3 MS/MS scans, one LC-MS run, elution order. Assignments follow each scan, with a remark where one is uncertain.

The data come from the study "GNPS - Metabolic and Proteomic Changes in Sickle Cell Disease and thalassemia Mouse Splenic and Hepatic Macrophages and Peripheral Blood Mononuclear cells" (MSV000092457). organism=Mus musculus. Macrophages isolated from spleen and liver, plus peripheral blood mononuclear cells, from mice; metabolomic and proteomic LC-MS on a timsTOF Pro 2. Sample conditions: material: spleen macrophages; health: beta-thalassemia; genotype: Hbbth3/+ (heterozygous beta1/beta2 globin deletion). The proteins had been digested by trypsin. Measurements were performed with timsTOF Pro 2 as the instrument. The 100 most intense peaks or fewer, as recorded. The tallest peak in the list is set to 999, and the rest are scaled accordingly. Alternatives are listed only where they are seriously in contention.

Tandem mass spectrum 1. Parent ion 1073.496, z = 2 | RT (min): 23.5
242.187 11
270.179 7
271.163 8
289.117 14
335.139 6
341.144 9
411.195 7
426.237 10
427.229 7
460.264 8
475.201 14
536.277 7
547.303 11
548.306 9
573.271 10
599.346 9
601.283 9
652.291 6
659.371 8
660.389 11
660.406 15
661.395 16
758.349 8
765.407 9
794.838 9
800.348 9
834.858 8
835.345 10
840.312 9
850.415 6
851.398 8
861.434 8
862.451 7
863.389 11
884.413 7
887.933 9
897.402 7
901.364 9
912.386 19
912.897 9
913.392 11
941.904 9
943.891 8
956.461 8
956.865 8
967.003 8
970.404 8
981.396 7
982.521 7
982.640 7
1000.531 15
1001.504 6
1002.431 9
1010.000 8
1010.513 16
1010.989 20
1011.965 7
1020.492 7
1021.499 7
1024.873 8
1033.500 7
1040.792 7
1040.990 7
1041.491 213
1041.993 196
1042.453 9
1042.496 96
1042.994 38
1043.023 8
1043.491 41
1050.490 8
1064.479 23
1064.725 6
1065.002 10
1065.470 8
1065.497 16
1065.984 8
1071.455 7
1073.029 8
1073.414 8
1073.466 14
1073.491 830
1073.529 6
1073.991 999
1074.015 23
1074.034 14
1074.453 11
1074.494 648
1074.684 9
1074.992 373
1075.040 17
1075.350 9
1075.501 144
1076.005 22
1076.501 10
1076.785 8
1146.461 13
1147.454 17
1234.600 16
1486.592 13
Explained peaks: y5 547.30; y6 660.39; y9 1000.53; y11 1234.60; b3 475.20; b7 912.39; b9 1146.46; b12 1486.59; b13 2+ 800.35; b16 2+ 943.89; y2-H2O 242.19; y9-H2O 982.52; b3-CH4SO 411.20; b8-H2O 981.40; b14-H2O 2+ 834.86; b14-NH3 2+ 835.35; parent-CH4SO 2+ 1041.49; parent-H2O 2+ 1064.48; parent 2+ 1073.49; b7 M+1 913.39; parent-CH4SO 2+ M+1 1041.99; parent-CH4SO 2+ M+2 1042.50; parent-CH4SO 2+ M+3 1042.99; parent 2+ M+1 1073.99
Sequences that fit:
- (ac)-M(ox)ERPQPDSM(ox)PQDLSEALK (strong)
Matched intensity: 58%; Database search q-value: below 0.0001; Protein: Heme oxygenase 1 (Hmox1, P14901); Residues: 1-18

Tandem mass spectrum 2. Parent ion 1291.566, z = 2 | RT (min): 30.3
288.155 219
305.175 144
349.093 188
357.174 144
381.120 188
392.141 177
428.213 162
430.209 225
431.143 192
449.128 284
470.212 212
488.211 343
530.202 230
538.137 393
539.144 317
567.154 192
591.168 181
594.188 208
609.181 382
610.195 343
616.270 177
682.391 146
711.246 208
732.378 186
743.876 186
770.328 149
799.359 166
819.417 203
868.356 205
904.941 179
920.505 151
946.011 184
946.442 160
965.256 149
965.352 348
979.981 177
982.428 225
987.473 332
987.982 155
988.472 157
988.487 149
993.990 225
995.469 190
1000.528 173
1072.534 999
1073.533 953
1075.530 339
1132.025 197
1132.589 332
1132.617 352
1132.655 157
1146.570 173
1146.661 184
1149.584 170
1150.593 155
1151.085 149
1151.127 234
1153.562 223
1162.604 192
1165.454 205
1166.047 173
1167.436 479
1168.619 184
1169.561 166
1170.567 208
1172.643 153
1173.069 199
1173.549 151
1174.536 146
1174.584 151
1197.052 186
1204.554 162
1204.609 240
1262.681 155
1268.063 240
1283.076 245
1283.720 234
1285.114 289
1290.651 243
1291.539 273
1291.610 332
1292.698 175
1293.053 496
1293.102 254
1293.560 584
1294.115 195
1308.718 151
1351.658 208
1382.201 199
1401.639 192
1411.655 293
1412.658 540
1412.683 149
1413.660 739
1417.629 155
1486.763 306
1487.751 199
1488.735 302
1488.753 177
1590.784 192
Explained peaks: y10 1146.57; y14 1486.76; y14 2+ 743.88; y19 2+ 987.47; y23 2+ 1197.05; b4 538.14; b5 609.18; b9 965.35; b5-H2O 591.17; parent-NH3 2+ 1283.08; y19 2+ M+1 987.98; y19 2+ M+2 988.49
Sequences that fit:
- (ac)-M(ox)MC(cam)GAPSATMPATAETQEVADQVK (weak)
- (ac)-MM(ox)C(cam)GAPSATMPATAETQEVADQVK (weak)
Protein: Cystatin-B (Cstb, Q62426); Residues: 1-24

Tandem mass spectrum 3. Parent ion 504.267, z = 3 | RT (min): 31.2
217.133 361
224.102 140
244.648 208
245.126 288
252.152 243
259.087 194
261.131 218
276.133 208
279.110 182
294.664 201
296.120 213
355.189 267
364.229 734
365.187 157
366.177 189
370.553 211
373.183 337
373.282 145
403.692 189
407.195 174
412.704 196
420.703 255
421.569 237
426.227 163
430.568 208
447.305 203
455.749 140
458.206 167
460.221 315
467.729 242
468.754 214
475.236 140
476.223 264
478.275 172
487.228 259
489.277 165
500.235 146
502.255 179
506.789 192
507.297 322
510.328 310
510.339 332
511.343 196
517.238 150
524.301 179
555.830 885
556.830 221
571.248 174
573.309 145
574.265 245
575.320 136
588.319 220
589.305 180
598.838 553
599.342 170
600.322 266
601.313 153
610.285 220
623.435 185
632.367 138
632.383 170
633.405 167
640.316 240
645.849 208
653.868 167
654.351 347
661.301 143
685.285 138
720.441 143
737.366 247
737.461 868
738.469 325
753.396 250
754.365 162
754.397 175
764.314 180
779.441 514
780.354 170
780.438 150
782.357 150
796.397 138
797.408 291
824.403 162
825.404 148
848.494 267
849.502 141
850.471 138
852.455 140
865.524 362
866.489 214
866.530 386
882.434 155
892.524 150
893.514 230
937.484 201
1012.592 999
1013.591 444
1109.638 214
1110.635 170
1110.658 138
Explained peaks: y3 373.28; y4 510.34; y5 623.44; y6 737.46; y7 865.52; y8 1012.59; y9 1109.64; y10 2+ 598.84; y6-NH3 720.44; y7-NH3 848.49; y11-H2O 2+ 653.87; y11-NH3 2+ 654.35; QSPF internal 460.22; NLHL internal 478.28; PFQN internal 487.23; PFQNLH internal 737.37; y4 M+1 511.34; y10 2+ M+1 599.34; y6 M+1 738.47; y7-NH3 M+1 849.50; y7 M+1 866.53; y8 M+1 1013.59; y9 M+1 1110.64
Sequences that fit:
- DAQSPFQNLHLLK (very strong)
Matched intensity: 31%; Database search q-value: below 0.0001; Protein: CD180 antigen (Cd180, Q62192); Residues: 436-448